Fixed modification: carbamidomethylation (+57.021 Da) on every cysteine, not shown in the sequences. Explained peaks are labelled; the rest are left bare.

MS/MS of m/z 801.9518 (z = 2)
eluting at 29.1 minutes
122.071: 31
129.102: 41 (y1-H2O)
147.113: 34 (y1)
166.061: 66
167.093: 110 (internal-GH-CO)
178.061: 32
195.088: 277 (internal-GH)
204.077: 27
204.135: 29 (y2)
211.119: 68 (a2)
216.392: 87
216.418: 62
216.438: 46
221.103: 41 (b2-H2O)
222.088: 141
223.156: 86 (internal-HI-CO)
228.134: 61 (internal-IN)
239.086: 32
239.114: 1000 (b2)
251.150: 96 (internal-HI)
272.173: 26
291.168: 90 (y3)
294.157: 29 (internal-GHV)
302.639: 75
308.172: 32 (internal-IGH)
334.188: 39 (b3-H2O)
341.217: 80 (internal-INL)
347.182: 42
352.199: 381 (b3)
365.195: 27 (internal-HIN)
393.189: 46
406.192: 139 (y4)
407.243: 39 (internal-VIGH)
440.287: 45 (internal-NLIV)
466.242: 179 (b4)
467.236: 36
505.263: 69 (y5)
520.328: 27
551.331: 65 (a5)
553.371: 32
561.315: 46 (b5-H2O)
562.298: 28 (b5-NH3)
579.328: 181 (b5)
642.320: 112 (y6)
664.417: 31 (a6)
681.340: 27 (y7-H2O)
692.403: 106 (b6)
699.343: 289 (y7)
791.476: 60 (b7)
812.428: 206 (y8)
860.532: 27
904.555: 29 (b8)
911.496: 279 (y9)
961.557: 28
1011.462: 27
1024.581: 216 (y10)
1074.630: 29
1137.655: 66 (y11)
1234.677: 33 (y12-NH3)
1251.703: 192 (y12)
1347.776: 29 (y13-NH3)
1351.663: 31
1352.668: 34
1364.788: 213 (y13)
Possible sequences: {"THINLIVIGHVDSGK": "99%"}
Chemical formula: C71H119N21O21 | Calculated mass: 1601.8889 Da | Precursor mass error: +0.1 ppm | Matched intensity: 84% | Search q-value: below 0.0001 | Order not shown by the fragments: T1-H2

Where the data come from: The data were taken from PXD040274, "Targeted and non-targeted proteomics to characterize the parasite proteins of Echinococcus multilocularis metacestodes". Organism of origin: Echinococcus multilocularis. The sample: material: metacestode vesicle tissue; method: nanoLC C18, Q Exactive, data-dependent label-free. For digestion, trypsin was used. The data were collected using HCD fragmentation.